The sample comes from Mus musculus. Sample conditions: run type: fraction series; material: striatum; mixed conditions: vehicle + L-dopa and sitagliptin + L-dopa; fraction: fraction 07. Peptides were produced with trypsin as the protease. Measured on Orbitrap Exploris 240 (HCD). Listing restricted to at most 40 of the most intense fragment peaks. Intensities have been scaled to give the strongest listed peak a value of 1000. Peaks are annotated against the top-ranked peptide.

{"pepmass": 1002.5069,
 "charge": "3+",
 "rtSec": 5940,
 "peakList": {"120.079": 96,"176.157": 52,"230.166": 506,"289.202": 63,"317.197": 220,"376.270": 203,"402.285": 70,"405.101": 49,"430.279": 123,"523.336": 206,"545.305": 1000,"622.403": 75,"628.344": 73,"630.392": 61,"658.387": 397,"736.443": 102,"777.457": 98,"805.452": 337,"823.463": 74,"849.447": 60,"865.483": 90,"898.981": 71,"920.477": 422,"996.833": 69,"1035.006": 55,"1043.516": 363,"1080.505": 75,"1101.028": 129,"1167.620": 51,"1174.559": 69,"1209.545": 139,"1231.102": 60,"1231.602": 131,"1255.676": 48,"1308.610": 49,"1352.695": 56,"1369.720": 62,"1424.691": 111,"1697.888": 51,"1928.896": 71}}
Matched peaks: imm(F) (120.079); cleaved tag (230.166); a1 (289.202); b1 (317.197); y1 (376.270); a2 (402.285); internal-N[Deamidated]C[Carbamidomethyl]E (405.101); b2 (430.279); y2 (523.336); b3 (545.305); y3 (622.403); y8 2+ (628.344); a4 (630.392); b4 (658.387); y4 (736.443); a5 (777.457); b5 (805.452); y12 2+ (849.447); y5 (865.483); y13 2+ (898.981); b6 (920.477); prec-NH3 3+ (996.833); y15-NH3 2+ (1035.006); y15 2+ (1043.516); b7 (1080.505); y16 2+ (1101.028); y7-NH3 (1167.620); y17 2+ (1174.559); b8 (1209.545); y18 2+ (1231.102); y18 2+ isotope (1231.602); y8 (1255.676); b9 (1308.610); y9-NH3 (1352.695); y9 (1369.720); y12 (1697.888)
Peptide call: [TMT6plex]-SLDLFN[Deamidated]C[Carbamidomethyl]EVTNLNAYRENVFK[TMT6plex]
Assignment confidence: 99%
Chemical formula: C128[13C]8H211N31[15N]2O41S
Calculated mass: 3004.5370 Da
Precursor mass error: -12.7 ppm
Species: Mus musculus
Residues whose order the peaks leave open: T10-L12, A14-R16